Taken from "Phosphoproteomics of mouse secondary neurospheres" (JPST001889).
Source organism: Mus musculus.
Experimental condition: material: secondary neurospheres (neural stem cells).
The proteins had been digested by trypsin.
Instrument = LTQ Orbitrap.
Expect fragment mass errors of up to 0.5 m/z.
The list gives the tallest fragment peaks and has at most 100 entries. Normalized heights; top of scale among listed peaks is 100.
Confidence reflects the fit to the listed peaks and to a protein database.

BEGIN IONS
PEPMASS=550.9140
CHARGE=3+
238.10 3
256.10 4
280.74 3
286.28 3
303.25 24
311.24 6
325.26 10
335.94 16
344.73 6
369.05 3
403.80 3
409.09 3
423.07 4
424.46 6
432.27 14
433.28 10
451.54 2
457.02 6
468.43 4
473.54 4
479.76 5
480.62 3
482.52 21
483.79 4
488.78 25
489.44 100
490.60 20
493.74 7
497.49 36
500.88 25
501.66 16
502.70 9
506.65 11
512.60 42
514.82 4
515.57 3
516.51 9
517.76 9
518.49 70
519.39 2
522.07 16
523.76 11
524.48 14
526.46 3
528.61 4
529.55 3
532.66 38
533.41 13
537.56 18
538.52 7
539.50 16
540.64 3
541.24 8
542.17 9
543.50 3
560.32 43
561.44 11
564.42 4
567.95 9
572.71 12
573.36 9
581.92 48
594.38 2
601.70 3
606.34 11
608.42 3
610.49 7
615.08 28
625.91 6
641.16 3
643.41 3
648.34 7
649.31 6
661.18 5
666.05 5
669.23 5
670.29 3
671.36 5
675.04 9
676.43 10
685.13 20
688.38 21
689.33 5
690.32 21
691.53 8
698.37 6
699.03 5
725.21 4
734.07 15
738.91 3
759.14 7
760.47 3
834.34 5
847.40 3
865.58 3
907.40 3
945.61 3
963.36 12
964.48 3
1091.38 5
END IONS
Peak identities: y2 +QR = 303.25, y3 +E = 432.27, y5 +AG = 560.32, y6 +Q = 688.38, y10++ = 615.08, y11++ +S(+79.97) = 698.37, y12++ +A = 734.07, y13+++ +P = 522.07, b3 +SPA = 256.10, b4 +S(+79.97) = 423.07, b6 +PK = 648.34, b7 +W = 834.34, b8 +E = 963.36, b8++ = 482.52, b10++ +QA = 581.92, b12++ +GE = 675.04, b13++ +Q = 738.91, y6-NH3 = 671.36, y12-H3PO4++ = 685.13, b9-H3PO4++ = 497.49, b10-H3PO4++ = 532.66, b12-H3PO4++ = 625.91, y4 or y13-H3PO4+++ = 489.44, precursor-H3PO4+++ = 518.49, y6 M+1 = 689.33, b8 M+1 = 964.48
Best match: SPAS(+79.97)PKWEQAGEQR
Certainty: 0.99
Modified residues: phosphorylation on S4
Chemical formula: C67H104N21O26P
Theoretical neutral mass: 1649.7199 Da
Precursor error: +0.2 ppm
Share of listed intensity explained: 50%
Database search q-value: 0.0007
Taxon: Mus musculus
Stretches of unproven order: P5-K6